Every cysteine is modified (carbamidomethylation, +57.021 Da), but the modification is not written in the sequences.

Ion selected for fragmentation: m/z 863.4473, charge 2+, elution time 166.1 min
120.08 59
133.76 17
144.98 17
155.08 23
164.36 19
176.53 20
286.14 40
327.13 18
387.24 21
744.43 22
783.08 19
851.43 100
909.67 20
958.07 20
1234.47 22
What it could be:
#1 GDLLFTLDPTMYALR	low, 60%
Observed mass: 1724.880 Da
Peak identities:
120.08 59 imm(F)
133.76 17 unknown
144.98 17 unknown
155.08 23 unknown
164.36 19 unknown
176.53 20 unknown
286.14 40 b3
327.13 18 unknown
387.24 21 unknown
744.43 22 unknown
783.08 19 unknown
851.43 100 y7
909.67 20 unknown
958.07 20 unknown
1234.47 22 unknown

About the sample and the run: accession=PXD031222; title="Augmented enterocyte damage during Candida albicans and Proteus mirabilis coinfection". Organisms in this study: Candida albicans and Proteus mirabilis HI4320. For digestion, trypsin was used. Mass spectrometer used: Q Exactive HF.